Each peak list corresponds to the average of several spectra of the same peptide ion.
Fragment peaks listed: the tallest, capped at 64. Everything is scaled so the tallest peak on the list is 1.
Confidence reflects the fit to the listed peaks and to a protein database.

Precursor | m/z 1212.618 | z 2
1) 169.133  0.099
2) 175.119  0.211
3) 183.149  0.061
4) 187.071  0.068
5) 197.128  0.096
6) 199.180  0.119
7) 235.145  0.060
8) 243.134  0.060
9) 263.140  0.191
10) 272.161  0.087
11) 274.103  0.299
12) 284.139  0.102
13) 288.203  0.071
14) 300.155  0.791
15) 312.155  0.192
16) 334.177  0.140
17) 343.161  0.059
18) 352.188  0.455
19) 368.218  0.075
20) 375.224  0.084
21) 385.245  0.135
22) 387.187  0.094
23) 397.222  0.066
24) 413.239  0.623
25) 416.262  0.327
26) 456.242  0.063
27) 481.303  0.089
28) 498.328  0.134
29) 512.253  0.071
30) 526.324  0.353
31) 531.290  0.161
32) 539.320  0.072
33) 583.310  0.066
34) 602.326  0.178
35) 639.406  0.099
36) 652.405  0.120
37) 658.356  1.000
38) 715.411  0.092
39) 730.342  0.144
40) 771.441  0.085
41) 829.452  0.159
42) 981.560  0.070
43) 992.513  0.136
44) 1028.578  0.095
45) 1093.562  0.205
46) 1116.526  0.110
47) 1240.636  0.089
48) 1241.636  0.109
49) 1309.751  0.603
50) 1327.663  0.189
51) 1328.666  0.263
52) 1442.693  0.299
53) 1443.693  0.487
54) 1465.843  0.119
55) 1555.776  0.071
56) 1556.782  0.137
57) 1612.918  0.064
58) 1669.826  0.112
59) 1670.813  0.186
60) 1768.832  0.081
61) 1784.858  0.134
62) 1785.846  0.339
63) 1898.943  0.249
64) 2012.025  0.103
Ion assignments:
| m/z | ion |
|---|---|
| 175.12 | y_1 |
| 288.20 | y_2 |
| 416.26 | y_3 |
| 531.29 | y_4 |
| 602.33 | y_5 |
| 715.41 | y_6 |
| 829.45 | y_7 |
| 992.51 | y_8 |
| 1093.56 | y_9 |
| 1240.64 | y_10 |
| 1327.66 | y_11 |
| 1442.69 | y_12 |
| 1555.78 | y_13 |
| 1670.81 | y_14 |
| 187.07 | b_2 |
| 300.16 | b_3 |
| 413.24 | b_4 |
| 526.32 | b_5 |
| 639.41 | b_6 |
| 272.16 | a_3 |
| 385.25 | a_4 |
| 498.33 | a_5 |
| 1241.64 | y_10 isotope |
| 1328.67 | y_11 isotope |
| 1443.69 | y_12 isotope |
Top hit: ADILLLDN[Deamidated]IDSFTYNLADQLR [high]
Modified residues: deamidation on N8; Formula: C108H170N26O37; Theoretical neutral mass: 2423.2220 Da; Share of listed intensity explained: 47%; Cleavages seen: 19 of 20; Protein match: Bifunctional protein TrpGD (trpGD, P00904); Residues: 2-22; Species: Escherichia coli

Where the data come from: Species sampled: Escherichia coli. These are HCD spectra.